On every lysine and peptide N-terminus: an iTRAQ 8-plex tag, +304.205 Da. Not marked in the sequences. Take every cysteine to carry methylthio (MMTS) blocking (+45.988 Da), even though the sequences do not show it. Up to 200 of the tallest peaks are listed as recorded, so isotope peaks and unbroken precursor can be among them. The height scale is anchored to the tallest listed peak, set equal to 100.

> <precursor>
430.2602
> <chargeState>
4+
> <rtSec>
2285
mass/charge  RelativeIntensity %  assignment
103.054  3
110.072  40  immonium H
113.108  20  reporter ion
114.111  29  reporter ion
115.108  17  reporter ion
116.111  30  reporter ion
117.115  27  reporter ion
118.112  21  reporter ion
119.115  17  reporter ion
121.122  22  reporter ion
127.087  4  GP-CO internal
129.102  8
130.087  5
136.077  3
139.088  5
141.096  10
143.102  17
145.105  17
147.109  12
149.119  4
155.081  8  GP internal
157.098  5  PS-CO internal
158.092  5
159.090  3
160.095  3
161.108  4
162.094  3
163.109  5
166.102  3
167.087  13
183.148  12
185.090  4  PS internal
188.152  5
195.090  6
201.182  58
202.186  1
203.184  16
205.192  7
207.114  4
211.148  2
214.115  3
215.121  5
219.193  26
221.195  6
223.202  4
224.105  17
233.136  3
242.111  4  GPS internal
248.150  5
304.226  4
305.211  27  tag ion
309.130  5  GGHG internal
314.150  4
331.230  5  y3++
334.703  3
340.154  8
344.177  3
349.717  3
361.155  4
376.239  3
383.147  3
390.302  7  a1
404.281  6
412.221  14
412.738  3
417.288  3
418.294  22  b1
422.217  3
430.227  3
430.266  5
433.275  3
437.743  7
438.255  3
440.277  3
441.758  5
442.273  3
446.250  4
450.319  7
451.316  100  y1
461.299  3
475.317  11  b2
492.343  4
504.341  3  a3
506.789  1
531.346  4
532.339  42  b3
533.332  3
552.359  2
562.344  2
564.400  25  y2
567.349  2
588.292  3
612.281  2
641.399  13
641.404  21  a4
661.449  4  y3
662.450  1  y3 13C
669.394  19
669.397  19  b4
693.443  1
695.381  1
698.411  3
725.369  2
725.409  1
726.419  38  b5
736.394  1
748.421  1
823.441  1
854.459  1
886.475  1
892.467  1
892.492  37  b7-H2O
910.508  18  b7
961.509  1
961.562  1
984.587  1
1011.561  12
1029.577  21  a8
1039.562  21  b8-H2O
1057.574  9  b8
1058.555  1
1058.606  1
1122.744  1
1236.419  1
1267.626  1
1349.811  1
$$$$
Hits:
#1 LGGHGPSFPLK [very high, 99%]
Modified residues: only the fixed ones
Molecular formula: C66[13C]14H128N20[15N]2O19
Calculated mass: 1717.0136 Da
Precursor error: -1.1 ppm
Explained intensity: 58%
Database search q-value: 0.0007
Source protein: X-ray repair cross-complementing protein 5 (XRCC5, P13010)
Position in protein: 185-195
Organism: Homo sapiens
Order not fixed by the main ion series: P6-S7

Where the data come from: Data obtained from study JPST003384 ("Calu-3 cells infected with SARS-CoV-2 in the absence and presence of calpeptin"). The specimen is from Homo sapiens. The digestion used trypsin. MS/MS acquired on TripleTOF 5600.